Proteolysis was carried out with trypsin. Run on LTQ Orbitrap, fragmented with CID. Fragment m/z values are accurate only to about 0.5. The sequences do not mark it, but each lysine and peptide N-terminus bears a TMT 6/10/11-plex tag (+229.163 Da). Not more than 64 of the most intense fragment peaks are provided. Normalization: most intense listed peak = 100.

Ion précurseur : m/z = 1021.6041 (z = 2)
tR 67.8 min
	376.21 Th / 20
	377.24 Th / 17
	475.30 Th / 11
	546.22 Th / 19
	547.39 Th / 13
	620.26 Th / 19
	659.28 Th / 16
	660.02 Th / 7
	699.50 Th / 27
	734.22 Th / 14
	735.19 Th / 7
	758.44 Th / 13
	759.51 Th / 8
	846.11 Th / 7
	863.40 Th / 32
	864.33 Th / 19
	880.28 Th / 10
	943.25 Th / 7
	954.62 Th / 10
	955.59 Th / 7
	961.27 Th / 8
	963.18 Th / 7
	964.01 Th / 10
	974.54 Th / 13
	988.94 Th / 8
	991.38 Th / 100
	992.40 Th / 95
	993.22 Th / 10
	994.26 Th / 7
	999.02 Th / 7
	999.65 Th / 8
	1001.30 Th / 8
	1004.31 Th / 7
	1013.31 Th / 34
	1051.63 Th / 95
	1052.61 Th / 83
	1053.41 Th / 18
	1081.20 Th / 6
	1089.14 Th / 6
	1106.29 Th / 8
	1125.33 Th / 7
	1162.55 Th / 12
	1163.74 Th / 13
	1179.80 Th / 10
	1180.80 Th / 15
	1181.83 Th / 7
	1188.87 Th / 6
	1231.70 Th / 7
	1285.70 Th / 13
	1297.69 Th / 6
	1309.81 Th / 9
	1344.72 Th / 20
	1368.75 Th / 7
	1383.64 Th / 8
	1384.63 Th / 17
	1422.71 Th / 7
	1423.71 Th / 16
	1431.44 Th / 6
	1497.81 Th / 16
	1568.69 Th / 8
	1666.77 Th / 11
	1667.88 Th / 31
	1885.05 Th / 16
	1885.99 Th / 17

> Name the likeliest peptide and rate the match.
FSGVNEQPPVVLAVK, 99%

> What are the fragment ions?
{"y1": 376.21, "y2": 475.30, "y3": 546.22, "b4": 620.26, "y4": 659.28, "b5": 734.22, "b5 13C": 735.19, "y5": 758.44, "y5 13C": 759.51, "b6": 863.40, "b6 13C": 864.33, "y7": 954.62, "y7 13C": 955.59, "b7": 991.38, "precursor-17^2+": 1013.31, "y8": 1051.63, "y9-17": 1162.55, "y9": 1179.80, "b11": 1383.64, "y11": 1422.71, "b14": 1666.77}

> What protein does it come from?
Protein ELYS (AHCTF1, Q8WYP5), residues 70 to 84.

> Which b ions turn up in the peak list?
b4, b5, b6, b7, b11 and b14.

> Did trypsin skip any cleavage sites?
Count: 0.